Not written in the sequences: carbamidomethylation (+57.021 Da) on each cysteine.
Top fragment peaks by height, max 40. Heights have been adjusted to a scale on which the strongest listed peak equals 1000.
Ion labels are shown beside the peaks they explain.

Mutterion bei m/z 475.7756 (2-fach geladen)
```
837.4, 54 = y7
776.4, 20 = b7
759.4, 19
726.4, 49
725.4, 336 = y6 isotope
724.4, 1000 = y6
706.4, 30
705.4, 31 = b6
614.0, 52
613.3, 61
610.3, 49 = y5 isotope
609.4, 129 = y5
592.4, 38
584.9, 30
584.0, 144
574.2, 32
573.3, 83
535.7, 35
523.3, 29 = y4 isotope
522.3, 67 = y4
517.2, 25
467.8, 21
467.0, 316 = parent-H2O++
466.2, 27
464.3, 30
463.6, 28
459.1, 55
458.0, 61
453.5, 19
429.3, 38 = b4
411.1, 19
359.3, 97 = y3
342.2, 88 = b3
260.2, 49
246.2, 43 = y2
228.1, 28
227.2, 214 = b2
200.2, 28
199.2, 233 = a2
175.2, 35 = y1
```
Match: LLDSYLAR - 0.99
PTMs: none | Molecular formula: C43H71N11O13 | Theoretical neutral mass: 949.5233 Da | Mass error: +14.0 ppm | Explained intensity: 74% | Bond coverage: 7 of 7 | Measured neutral mass: 949.537 Da | Residues the ladder does not order: none

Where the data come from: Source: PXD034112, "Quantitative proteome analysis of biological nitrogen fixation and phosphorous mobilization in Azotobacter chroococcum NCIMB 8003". Sample details: organism: Azotobacter chroococcum; strain: NCIMB 8003; material: cells. Proteins were cut into peptides with trypsin. Data were collected with CID fragmentation on Orbitrap Fusion. Fragments were measured at unit resolution, so match them within 0.5 m/z.